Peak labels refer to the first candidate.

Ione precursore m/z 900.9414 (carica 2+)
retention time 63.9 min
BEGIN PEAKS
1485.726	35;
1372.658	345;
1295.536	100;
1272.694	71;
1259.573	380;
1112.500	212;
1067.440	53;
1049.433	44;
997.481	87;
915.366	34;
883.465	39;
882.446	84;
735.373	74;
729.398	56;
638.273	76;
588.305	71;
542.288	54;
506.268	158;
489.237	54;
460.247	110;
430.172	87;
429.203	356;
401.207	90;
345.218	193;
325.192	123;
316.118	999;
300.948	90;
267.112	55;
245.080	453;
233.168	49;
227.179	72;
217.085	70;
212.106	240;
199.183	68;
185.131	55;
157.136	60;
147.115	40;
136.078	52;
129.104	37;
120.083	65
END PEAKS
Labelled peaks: 147.115: y1, 345.218: y3, 460.247: y4, 588.305: y5, 735.373: y6, 882.446: y7, 997.481: y8, 1112.500: y9, 1259.573: y10, 1372.658: y11, 245.080: b2, 316.118: b3, 429.203: b4, 542.288: b5, 129.104: y1-H2O, 217.085: a2, 401.207: a4, 157.136: internal-AI-CO, 185.131: internal-AI, 199.183: internal-IL-CO, 227.179: internal-IL, 120.083: immonium F
Assignment: DEAILFDDFFQDPTK
Match confidence: probable
Runners-up: none in contention
Modified residues: none
Chemical formula: C83H117N17O28
Monoisotopic mass: 1799.8254 Da
Precursor mass error: +23.8 ppm
Intensity explained: 74%
Cleavages seen: 12 of 14
Protein: Segregation and condensation protein A (scpA, A0AAW9K0R7)
Protein positions: 199-213

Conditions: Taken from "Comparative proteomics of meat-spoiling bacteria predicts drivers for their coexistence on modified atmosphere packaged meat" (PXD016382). Experimental condition: material: bacterial cells; medium: meat simulation medium; time: exponential growth phase. Proteins were proteolysed with trypsin. Note that the data were acquired on Q Exactive HF-X with HCD fragmentation.